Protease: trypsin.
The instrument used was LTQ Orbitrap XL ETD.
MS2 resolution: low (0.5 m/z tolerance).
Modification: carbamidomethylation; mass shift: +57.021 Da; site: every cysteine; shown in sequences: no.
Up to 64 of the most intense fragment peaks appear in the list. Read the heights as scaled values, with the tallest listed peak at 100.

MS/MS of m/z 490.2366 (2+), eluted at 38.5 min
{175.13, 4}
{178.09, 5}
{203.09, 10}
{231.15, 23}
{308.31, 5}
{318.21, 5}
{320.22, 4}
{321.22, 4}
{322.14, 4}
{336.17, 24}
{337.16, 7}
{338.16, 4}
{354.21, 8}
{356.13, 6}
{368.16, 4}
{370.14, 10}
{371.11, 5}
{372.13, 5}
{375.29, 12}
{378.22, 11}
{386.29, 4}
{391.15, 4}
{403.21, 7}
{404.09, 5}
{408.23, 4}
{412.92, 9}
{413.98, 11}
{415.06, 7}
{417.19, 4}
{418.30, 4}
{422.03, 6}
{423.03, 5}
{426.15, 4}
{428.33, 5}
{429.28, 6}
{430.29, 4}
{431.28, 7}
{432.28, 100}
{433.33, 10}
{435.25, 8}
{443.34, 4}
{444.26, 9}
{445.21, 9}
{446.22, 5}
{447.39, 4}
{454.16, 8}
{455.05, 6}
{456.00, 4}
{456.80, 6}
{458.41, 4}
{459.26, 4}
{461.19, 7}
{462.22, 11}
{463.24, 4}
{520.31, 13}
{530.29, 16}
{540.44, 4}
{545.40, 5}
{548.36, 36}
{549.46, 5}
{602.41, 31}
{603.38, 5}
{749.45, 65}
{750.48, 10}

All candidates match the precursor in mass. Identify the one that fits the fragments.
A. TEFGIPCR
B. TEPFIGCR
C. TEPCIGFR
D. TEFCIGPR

TEFGIPCR, candidate A.

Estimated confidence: 0.99
Peak annotations: 175.13 = y1, 432.28 = y3, 545.40 = y4, 602.41 = y5, 749.45 = y6, 375.29 = y6^2, 231.15 = b2, 378.22 = b3, 435.25 = b4, 548.36 = b5, 318.21 = y2-NH3, 417.19 = b4-H2O, 530.29 = b5-H2O, 203.09 = a2, 520.31 = a5, 433.33 = y3+i, 549.46 = b5+i, 603.38 = y5+i, 750.48 = y6+i